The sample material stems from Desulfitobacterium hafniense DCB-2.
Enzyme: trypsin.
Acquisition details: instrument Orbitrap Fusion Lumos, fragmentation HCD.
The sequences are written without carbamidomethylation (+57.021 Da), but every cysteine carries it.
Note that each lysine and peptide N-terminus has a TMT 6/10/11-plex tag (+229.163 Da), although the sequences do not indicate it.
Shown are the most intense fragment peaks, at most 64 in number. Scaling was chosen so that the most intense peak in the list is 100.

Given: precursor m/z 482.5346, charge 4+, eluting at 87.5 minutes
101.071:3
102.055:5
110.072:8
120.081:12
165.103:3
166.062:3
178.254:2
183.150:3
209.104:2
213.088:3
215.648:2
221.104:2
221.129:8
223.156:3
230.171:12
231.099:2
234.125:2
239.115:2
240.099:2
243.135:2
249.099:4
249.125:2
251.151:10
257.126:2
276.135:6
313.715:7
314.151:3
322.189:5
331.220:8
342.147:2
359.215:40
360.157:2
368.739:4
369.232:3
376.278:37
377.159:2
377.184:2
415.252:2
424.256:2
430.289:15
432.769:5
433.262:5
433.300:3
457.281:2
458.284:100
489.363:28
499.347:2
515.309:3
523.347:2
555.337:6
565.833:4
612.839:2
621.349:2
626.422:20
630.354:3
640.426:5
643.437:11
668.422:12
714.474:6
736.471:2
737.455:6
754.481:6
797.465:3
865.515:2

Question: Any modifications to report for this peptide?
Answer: Negative.

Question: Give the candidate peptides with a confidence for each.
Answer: EVPLETFQQHIK (99%)

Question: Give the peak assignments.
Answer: 376.278 [y(1) +K], 489.363 [y(2) +I], 626.422 [y(3) +H], 313.715 [y(3)++], 754.481 [y(4) +Q], 515.309 [y(6)++ +FQ], 565.833 [y(7)++ +T], 630.354 [y(8)++ +E], 359.215 [b(1) +E], 458.284 [b(2) +V], 555.337 [b(3) +P], 668.422 [b(4) +L], 797.465 [b(5) +E], 736.471 [y(4)-H2O], 737.455 [y(4)-NH3], 369.232 [y(4)-NH3++], 865.515 [y(5)-NH3], 433.262 [y(5)-NH3++], 621.349 [y(8)-H2O++], 331.220 [a(1)], 430.289 [a(2)], 640.426 [a(4)], 213.088 [internal ET-H2O], 221.129 [internal TF-CO], 223.156 [internal HI-CO], 231.099 [internal ET], 243.135 [internal LE], 249.125 [internal TF], 251.151 [internal HI], 257.126 [internal QQ], 276.135 [internal FQ], 377.184 [internal TFQ], 101.071 [immonium Q], 102.055 [immonium E], 110.072 [immonium H], 120.081 [immonium F], 230.171 [cleaved tag]

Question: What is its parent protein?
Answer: Lipolytic protein G-D-S-L family (Dhaf_4411, B8FVL4), residues 128 to 139.

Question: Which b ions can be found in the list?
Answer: b1, b2, b3, b4 and b5.

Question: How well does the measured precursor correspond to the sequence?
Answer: The theoretical m/z is 482.5318, which gives an error of +5.8 ppm.

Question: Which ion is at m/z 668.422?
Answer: The ion observed at m/z 668.422 is b(4). It represents the first 4 residues (EVPL), charge 1+.